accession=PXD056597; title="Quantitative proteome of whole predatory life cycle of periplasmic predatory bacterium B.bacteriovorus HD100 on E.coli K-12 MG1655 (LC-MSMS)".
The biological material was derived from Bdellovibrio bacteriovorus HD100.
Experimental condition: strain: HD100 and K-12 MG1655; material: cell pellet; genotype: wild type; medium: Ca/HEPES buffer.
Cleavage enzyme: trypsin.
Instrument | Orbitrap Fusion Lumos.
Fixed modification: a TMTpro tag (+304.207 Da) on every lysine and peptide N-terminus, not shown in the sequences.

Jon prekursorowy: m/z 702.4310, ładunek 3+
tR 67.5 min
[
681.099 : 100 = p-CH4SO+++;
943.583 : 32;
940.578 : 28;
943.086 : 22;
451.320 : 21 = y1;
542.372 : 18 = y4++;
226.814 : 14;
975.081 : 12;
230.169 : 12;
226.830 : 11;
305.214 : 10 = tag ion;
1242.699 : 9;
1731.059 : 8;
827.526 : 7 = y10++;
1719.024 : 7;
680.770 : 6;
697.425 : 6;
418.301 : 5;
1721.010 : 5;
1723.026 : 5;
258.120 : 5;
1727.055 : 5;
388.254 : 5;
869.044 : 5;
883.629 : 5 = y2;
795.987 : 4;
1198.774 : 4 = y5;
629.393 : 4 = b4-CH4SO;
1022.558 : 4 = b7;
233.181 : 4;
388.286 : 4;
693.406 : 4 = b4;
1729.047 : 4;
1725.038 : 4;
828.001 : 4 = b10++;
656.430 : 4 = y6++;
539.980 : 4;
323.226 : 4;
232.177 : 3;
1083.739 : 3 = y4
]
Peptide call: M[+15.9949]AGLTLDSLKK
P(correct): 0.99
Modifications: oxidation on M1
Formula: C75[13C]21H168N16[15N]6O26S
Monoisotopic mass: 2104.2747 Da
Mass error: -1.7 ppm
Intensity explained: 45%
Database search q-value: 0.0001
Source protein: Transketolase-like pyrimidine-binding domain-containing protein (Bd3475, Q6MHR5)
Order not fixed by the main ion series: A2-L4, S8-L9